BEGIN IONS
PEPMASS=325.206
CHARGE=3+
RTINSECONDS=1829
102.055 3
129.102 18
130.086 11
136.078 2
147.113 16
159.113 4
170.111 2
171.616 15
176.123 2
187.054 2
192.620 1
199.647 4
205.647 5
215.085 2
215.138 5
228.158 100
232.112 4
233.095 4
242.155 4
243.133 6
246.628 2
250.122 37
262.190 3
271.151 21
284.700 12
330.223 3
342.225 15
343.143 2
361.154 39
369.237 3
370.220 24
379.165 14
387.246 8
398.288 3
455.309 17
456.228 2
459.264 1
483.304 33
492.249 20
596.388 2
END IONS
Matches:
* KIRGLQMK, 75%
* something else, 25%
Peaks accounted for:
  129.102 y1-H2O
  130.086 y1-NH3
  147.113 y1
  199.647 b3++
  228.158 b4++
  284.700 b5++
  398.288 b3
  455.309 b4

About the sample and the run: Organism of origin: Mus musculus. The proteins underwent trypsin digestion. Tandem mass spectra were obtained on Q Exactive HF by means of HCD fragmentation.